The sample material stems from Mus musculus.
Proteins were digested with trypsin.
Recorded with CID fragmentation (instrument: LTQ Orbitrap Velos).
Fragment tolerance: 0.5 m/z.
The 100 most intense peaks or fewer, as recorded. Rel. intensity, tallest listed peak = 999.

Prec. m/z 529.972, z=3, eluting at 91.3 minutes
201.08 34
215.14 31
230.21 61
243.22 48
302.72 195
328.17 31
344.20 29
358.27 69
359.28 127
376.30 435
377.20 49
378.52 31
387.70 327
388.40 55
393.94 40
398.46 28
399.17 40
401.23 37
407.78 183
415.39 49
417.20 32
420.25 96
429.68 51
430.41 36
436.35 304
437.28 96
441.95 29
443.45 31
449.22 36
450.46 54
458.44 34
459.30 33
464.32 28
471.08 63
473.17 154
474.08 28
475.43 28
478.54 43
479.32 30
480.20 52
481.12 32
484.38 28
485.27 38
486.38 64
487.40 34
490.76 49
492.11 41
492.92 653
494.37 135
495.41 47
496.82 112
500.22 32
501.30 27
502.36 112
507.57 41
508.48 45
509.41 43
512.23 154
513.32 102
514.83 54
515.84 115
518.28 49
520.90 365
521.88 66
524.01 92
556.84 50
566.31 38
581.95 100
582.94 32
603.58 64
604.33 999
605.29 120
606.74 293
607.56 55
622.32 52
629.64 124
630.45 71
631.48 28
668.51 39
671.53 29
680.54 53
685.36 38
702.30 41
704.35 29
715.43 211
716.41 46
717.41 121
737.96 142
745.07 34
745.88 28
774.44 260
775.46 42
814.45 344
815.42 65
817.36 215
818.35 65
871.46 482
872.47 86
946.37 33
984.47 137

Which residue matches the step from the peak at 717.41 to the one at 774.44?
Gap 57.03: glycine (G), residue mass 57.02.

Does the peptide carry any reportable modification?
Yes. The peptide carries the following: a TMT 6/10/11-plex tag on the N-terminus, N-ethylmaleimide on C8 and a TMT 6/10/11-plex tag on K9.

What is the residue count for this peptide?
Residue count: 9.

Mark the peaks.
y2++ 302.72
y1-NH3+ or y3++ 359.28
y1+ 376.30
y1+ isotope 377.20
y4++ 387.70
b5++ 407.78
b6++ 436.35
b7++ 492.92
precursor-H2O+++ 524.01
y2+ 604.33
y2+ isotope 605.29
b8++ 606.74
b4+ 715.43
b4+ isotope 716.41
y3+ 717.41
y4+ 774.44
y4+ isotope 775.46
b5+ 814.45
b5+ isotope 815.42
b6+ 871.46
b6+ isotope 872.47
b7+ 984.47

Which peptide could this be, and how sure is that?
1) [TMT6plex]-LGEWVGLC[Nethylmaleimide]K[TMT6plex], probability 99%

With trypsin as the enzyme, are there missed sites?
Zero.

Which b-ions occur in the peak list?
b4, b5, b6, b7 and b8.

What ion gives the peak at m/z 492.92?
m/z 492.92 is identified as b7++, representing the first 7 residues (LGEWVGL), charge 2+.